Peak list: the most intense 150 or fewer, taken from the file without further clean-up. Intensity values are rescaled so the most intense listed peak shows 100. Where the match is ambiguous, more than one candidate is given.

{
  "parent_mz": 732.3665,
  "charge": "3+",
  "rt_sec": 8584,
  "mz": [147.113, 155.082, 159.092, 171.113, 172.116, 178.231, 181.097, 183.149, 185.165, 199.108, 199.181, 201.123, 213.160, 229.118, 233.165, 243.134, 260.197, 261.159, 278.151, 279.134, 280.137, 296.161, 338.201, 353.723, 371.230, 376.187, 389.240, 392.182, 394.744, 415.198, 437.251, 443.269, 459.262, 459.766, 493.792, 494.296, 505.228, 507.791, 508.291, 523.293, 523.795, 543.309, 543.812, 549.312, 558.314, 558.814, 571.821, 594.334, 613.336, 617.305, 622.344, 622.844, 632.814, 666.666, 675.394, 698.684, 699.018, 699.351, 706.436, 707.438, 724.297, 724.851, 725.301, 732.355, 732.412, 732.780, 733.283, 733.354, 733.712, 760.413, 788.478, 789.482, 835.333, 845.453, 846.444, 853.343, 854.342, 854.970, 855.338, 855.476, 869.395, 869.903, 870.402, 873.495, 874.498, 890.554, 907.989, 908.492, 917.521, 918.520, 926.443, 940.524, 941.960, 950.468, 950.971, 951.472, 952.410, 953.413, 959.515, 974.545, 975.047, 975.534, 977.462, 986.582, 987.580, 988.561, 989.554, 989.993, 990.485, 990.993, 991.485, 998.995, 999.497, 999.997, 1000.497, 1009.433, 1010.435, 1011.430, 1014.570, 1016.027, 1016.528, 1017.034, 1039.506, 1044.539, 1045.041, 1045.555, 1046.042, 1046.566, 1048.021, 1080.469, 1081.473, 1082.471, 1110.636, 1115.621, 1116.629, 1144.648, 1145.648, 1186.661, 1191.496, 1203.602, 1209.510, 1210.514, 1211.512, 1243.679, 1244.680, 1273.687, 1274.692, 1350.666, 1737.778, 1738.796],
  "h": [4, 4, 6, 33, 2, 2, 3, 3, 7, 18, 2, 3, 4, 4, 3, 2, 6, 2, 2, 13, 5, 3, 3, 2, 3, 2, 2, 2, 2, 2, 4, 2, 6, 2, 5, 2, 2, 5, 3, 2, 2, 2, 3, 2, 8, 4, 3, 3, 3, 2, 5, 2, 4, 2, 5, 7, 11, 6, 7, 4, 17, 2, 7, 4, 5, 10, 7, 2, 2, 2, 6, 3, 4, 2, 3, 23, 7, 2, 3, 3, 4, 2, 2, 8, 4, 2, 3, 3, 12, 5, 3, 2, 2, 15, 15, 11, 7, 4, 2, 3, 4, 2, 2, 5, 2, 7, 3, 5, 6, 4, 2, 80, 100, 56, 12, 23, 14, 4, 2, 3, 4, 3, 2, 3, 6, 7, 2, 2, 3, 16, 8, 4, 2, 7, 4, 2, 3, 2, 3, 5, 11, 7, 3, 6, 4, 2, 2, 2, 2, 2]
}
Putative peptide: TPPPRPNLLEAGVEGC[Methylthio]EELK [confident, 99%]
Mods: methylthio (MMTS) blocking on C16; Chemical formula: C94H155N25O31S2; Theoretical neutral mass: 2194.0762 Da; Bonds covered: 15 of 19; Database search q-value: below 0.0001; Source protein: Spindlin interactor and repressor of chromatin-binding protein (Spindoc, Q05AH6); Protein positions: 50-69; Order not shown by the fragments: P4-R5, P6-N7, G15-E17
Peak labels: 147.113 [y1]; 171.113 [a2]; 172.116 [a2 isotope]; 181.097 [b2-18]; 199.108 [b2]; 201.123 [internal VE-28]; 229.118 [internal VE]; 243.134 [internal LE]; 260.197 [y2]; 278.151 [b3-18]; 296.161 [b3]; 371.230 [y3-18]; 389.240 [y3]; 437.251 [b8^2]; 493.792 [b9^2]; 494.296 [b9^2 isotope]; 549.312 [b5]; 558.314 [b10^2]; 558.814 [b10^2 isotope]; 613.336 [b12-18^2]; 622.344 [b12^2]; 622.844 [b12^2 isotope]; 675.394 [internal PPRPNL]; 698.684 [y19^3]; 699.018 [y19^3 isotope]; 699.351 [y19^3 2nd isotope]; 724.297 [y6]; 725.301 [y6 isotope]; 732.412 [a7]; 760.413 [b7]; 835.333 [y7-18]; 853.343 [y7]; 854.342 [y7 isotope]; 855.338 [y7 2nd isotope]; 873.495 [b8]; 874.498 [b8 isotope]; 941.960 [y17-17^2]; 950.468 [y17^2]; 950.971 [y17^2 isotope]; 951.472 [y17^2 2nd isotope]; 952.410 [y8]; 953.413 [y8 isotope]; 986.582 [b9]; 987.580 [b9 isotope]; 989.993 [y18-18^2]; 998.995 [y18^2]; 999.497 [y18^2 isotope]; 999.997 [y18^2 2nd isotope]; 1000.497 [y18^2 3rd isotope]; 1009.433 [y9]; 1010.435 [y9 isotope]; 1011.430 [y9 2nd isotope]; 1080.469 [y10]; 1081.473 [y10 isotope]; 1082.471 [y10 2nd isotope]; 1115.621 [b10]; 1116.629 [b10 isotope]; 1186.661 [b11]; 1191.496 [y11-18]; 1209.510 [y11]; 1210.514 [y11 isotope]; 1211.512 [y11 2nd isotope]; 1243.679 [b12]; 1244.680 [b12 isotope]

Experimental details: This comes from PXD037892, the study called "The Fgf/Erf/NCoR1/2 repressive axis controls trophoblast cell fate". Sample: Mus musculus. Sample details: strain: TSGFP trophoblast stem cell line; material: trophoblast stem cells; genotype: Tbl1x-3xFlag overexpression; treatment: PD0325901; dose: 3 µM; extract: anti-FLAG co-immunoprecipitation of nuclear extract, on-bead digest; method: Orbitrap Fusion Lumos. Protease: trypsin. The fragments were produced by HCD.